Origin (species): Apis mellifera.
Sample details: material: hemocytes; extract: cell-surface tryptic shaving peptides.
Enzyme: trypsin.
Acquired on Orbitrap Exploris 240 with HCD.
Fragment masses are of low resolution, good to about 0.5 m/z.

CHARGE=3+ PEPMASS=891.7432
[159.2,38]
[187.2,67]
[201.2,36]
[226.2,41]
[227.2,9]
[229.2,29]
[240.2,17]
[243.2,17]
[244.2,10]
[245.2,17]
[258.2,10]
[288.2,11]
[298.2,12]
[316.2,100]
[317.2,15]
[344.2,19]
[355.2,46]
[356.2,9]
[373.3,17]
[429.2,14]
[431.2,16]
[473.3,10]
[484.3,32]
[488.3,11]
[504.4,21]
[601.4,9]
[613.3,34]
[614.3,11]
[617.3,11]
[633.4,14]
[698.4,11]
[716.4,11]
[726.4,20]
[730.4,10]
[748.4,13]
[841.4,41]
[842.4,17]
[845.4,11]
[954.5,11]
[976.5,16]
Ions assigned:
m/z 504.4: y4
m/z 633.4: y5 +E
m/z 748.4: y6 +D
m/z 976.5: y8 +DL
m/z 187.2: b2 +DA
m/z 316.2: b3 +E
m/z 429.2: b4 +L
m/z 243.2: y2-H2O
m/z 730.4: y6-H2O
m/z 298.2: b3-H2O
m/z 726.4: b13-H2O(2+)
m/z 954.5: b17-H2O(2+)
m/z 159.2: a2
m/z 288.2: a3
Possible peptides:
#1 DAELPQEEEIDLSDIDLDEKDEL: 90%
Modifications: none; Elemental formula: C112H177N25O50; Explained intensity: 42%; From protein: protein disulfide-isomerase (412526, A0A7M7R900); Observed mass: 2672.208 Da; Residues the ladder does not order: D1-A2, P5-I15, D16-L17, K20-L23